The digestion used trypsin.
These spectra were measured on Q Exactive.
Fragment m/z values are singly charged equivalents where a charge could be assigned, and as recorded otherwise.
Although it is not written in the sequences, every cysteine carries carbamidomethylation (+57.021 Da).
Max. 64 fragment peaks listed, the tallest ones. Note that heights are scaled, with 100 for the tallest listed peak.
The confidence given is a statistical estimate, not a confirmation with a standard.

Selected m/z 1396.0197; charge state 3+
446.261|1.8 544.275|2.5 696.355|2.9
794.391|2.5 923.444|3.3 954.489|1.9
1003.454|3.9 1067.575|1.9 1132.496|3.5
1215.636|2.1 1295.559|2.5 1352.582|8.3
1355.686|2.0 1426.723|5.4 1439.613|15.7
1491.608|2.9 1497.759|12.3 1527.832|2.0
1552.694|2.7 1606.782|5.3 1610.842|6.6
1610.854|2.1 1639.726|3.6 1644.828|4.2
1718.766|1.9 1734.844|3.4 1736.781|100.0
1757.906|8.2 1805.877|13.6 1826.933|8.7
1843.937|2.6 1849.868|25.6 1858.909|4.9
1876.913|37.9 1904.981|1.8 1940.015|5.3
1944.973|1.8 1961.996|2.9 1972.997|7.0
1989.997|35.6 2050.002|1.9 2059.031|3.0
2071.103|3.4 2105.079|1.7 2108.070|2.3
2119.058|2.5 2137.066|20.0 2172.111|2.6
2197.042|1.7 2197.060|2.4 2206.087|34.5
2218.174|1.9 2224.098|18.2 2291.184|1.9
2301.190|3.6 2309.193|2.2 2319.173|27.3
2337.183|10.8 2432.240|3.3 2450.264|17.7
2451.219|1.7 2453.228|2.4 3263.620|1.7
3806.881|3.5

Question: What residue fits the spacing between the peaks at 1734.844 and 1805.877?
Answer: Peak-to-peak difference 71.033; matches alanine (A), residue mass 71.037.

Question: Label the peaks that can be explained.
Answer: 446.261 is y4, 696.355 is y6 +SY, 1003.454 is y8 +CF, 1132.496 is y9 +E, 1295.559 is y10 +Y, 1352.582 is y11 +G, 1439.613 is y12 +S, 1552.694 is y13 +I, 1639.726 is y14 +S, 1736.781 is y15 +P, 1849.868 is y16 +L, 2197.060 is y19 +FSI, 3263.620 is y29, 3806.881 is y34, 794.391 is b7, 1606.782 is b14, 1734.844 is b15 +Q, 1805.877 is b16 +A, 1876.913 is b17 +A, 1989.997 is b18 +I, 2137.066 is b19 +F, 2224.098 is b20 +S, 2337.183 is b21 +I, 2450.264 is b22 +L, 1718.766 is y15-H2O, 1858.909 is b17-H2O, 2119.058 is b19-H2O, 2206.087 is b20-H2O, 2319.173 is b21-H2O, 2432.240 is b22-H2O, 1961.996 is a18, 2309.193 is a21, 544.275 is int PGFIE

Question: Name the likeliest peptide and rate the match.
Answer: TMFPGFIEPHQHAIQAAIFSILPSISGYECFSYAEVK (prob. 0.99)

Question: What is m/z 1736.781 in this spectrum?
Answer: Identity of m/z 1736.781: y15 - the last 15 residues (PSISGYECFSYAEVK), charge 1+.

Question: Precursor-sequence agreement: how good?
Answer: Error in ppm: -0.2 (calculated m/z 1396.0199).

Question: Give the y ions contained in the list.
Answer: y4, y6, y8, y9, y10, y11, y12, y13, y14, y15, y16, y19, y29 and y34.